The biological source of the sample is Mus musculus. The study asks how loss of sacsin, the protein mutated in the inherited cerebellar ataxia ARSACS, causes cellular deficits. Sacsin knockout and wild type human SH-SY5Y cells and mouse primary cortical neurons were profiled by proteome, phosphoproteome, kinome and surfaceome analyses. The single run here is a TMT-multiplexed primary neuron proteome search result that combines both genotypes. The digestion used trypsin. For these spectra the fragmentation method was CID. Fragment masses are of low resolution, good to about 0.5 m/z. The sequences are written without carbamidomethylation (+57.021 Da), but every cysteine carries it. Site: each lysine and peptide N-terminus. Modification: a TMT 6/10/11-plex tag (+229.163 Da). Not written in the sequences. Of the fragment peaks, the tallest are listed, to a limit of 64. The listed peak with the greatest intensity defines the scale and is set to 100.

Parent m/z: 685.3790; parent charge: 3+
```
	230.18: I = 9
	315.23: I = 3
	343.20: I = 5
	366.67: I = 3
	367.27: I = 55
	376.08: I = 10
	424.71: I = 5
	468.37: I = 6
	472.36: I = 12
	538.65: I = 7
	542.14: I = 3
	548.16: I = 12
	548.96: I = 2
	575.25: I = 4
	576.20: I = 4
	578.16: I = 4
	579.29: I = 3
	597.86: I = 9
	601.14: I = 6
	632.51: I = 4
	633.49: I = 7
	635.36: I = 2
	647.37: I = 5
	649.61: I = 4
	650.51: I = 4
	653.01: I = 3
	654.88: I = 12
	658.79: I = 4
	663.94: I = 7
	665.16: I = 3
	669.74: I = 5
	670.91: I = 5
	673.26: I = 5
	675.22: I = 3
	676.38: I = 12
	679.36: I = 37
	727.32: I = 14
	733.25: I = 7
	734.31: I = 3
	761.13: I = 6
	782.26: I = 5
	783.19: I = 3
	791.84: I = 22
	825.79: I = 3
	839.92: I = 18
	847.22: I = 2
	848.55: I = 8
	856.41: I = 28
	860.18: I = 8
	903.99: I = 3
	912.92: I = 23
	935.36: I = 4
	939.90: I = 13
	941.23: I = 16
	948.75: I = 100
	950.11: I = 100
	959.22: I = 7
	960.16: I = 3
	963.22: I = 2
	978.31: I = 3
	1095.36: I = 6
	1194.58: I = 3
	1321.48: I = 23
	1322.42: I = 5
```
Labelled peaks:
376.08 → y1
367.27 → y2(2+)
848.55 → y3
424.71 → y3(2+)
935.36 → y4
1095.36 → y5
548.16 → y5(2+)
1194.58 → y6
597.86 → y6(2+)
647.37 → y7(2+)
727.32 → y8(2+)
791.84 → y9(2+)
856.41 → y10(2+)
343.20 → b1
472.36 → b2
601.14 → b3
761.13 → b4
860.18 → b5
959.22 → b6
1321.48 → b9
839.92 → b10(2+)
941.23 → b6-H2O
315.23 → a1
679.36 → precursor-H2O(3+)
960.16 → b6 iso1
1322.42 → b9 iso1
Candidate: IEECVVCSDKK [99%]
Modified residues: only the fixed ones; Calculated monoisotopic mass: 2053.1156 Da; Mass error: -0.2 ppm; Explained intensity: 46%; Backbone bonds with an ion: 10 of 10; Protein match: E3 ubiquitin-protein ligase MIB1 (Mib1, Q80SY4); Taxon: Mus musculus; Neutral mass: 2053.115 Da; Stretches of unproven order: none